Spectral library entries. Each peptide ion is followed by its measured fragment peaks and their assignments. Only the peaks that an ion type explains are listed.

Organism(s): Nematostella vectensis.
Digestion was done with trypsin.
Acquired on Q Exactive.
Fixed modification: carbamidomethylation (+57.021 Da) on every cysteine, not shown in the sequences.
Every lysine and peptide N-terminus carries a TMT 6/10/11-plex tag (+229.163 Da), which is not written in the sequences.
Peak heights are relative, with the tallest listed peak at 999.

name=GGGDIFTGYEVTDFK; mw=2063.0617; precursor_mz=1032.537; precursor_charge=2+
|m/z|Rel. Int.|assignment|
|---:|---:|---:|
|120.081|80|immonium F|
|136.075|105|immonium Y|
|230.169|999|intact tag|
|287.191|76|b1|
|344.212|54|b2|
|376.274|379|y1|
|516.260|778|b4|
|523.342|636|y2|
|629.344|198|b5|
|638.368|75|y3|
|739.415|132|y4|
|748.417|44|a6|
|776.411|151|b6|
|838.486|78|y5|
|877.460|80|b7|
|934.479|74|b8|
|967.528|36|y6|
|1024.029|123|parent-17^2|
|1097.538|38|b9|
|1187.607|83|y8|
|1226.589|89|b10|
|1288.654|41|y9|
|1435.721|48|y10|
|1541.723|84|b13|
|1548.806|41|y11|
END
Match confidence: very strong, 99%

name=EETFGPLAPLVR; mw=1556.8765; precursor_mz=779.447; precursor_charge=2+
|m/z|Rel. Int.|assignment|
|---:|---:|---:|
|112.087|74|immonium R-17|
|120.081|236|immonium F|
|158.092|113|y1-17|
|175.118|999|y1|
|183.148|144|int(PL-28)|
|211.143|211|int(PL)|
|230.169|938|intact tag|
|257.160|148|y2-17|
|274.186|110|y2|
|310.211|93|int(PLV)|
|331.217|190|a1|
|359.212|388|b1|
|460.261|118|a2|
|467.296|274|y4-17|
|484.324|200|y4|
|488.254|357|b2|
|538.336|75|y5-17|
|555.359|99|y5|
|561.307|70|a3|
|589.301|318|b3|
|708.372|134|a4|
|736.371|182|b4|
|765.495|191|y7|
|770.440|138|parent-18^2|
|793.390|538|b5|
|822.516|338|y8|
|969.583|169|y9|
|975.529|119|a7|
|1003.527|311|b7|
|1046.570|77|a8|
|1070.633|312|y10|
|1074.563|483|b8|
|1199.670|267|y11|
|1284.701|79|b10|
END
Match confidence: very strong, 99%